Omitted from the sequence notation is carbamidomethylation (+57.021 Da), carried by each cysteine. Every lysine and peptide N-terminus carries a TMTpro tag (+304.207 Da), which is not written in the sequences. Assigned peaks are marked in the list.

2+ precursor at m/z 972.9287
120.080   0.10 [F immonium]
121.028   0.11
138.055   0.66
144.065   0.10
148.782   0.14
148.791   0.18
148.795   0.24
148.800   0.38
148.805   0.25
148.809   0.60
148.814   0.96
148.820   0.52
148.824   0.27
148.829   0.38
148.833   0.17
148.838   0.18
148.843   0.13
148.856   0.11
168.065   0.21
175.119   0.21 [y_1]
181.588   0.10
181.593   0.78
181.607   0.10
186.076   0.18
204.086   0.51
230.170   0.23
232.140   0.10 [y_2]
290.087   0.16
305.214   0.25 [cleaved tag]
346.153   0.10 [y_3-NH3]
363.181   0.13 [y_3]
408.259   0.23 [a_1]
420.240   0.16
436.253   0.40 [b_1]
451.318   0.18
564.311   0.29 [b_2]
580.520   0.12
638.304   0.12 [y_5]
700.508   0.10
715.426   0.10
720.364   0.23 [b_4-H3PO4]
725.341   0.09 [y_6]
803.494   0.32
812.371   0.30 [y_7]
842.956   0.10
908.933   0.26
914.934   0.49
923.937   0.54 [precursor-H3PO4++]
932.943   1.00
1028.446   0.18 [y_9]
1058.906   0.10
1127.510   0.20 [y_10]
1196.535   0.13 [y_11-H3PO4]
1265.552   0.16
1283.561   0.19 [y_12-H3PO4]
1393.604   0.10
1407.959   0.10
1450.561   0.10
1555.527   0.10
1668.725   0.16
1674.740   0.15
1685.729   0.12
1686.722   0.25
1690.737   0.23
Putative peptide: MQSS(ph)VSESSFQMGR
Conf.: high, 90%
Other candidates: MQS(ph)SVSESSFQMGR (very low, 5%)
Formula: C70[13C]7H127N20[15N]2O30PS2 | Theoretical neutral mass: 1943.8443 Da | Precursor error: -0.7 ppm | Cleavages seen: 10 of 13 | Taxon: Mus musculus

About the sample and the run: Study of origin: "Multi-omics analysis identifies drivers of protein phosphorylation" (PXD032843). Species: Mus musculus. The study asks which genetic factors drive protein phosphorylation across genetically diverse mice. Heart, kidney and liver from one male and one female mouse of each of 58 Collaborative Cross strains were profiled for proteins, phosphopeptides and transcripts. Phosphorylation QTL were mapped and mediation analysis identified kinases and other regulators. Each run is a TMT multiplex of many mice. Experimental condition: strain: Collaborative Cross strains (mixed in multiplex); material: heart; treatment: fasted 6 hours; extract: Fe-NTA phosphopeptide enrichment; multiplexed samples: male and female mice of 58 Collaborative Cross strains plus pooled reference. Proteins were cut into peptides with trypsin. Dissociation method: HCD.